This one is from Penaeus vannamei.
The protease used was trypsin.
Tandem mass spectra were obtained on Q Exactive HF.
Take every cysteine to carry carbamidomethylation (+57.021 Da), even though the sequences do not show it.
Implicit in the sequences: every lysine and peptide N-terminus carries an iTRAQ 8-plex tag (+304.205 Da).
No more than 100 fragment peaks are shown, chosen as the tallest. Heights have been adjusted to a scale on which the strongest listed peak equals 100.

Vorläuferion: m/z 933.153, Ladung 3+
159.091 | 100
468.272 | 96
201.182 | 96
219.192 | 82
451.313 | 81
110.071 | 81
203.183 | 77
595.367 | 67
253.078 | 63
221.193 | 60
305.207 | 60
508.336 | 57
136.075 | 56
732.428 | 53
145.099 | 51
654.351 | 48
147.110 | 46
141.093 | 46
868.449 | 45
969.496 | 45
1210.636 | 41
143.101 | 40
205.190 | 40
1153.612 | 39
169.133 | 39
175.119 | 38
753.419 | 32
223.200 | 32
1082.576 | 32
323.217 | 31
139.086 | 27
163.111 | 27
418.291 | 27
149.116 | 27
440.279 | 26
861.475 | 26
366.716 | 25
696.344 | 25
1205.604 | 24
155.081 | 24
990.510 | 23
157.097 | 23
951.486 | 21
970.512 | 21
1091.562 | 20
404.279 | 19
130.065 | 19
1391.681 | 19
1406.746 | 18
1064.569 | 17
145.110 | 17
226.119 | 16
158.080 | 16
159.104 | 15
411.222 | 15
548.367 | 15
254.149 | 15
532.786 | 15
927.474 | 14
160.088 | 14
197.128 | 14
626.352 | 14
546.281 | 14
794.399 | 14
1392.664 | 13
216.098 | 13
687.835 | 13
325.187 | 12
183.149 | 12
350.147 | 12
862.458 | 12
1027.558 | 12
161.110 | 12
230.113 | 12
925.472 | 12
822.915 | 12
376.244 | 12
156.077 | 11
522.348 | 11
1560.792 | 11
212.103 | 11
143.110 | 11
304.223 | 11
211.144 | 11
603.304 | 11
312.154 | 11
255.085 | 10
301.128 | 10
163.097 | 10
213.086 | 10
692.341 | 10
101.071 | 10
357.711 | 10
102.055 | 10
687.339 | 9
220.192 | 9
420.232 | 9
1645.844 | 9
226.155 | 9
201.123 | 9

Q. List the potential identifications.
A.
* YWVN[Deamidated]TIAGPVWNTEEHSGK [0.99]

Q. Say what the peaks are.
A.
ion	m/z
imm E	102.055
imm H	110.071
imm Y	136.075
int. GP	155.081
imm W	159.091
int. PV-CO	169.133
int. PV	197.128
int. NT	216.098
int. AGP	226.119
int. GPV	254.149
int. WN	301.128
int. AGPV	325.187
y4-H2O++	357.711
y4++	366.716
a1	440.279
y1	451.313
b1	468.272
y2	508.336
y7++	546.281
y3	595.367
y8++	603.304
a2	626.352
b2	654.351
y9-H2O++	687.339
y9-NH3++	687.835
y9++	696.344
y4	732.428
b3	753.419
y11++	794.399
y12++	822.915
y5	861.475
b4	868.449
p-NH3+++	927.474
b5-H2O	951.486
b5	969.496
y6	990.510
b6-H2O	1064.569
b6	1082.576
y7	1091.562
b7	1153.612
y8	1205.604
b8	1210.636
y9	1391.681
b10	1406.746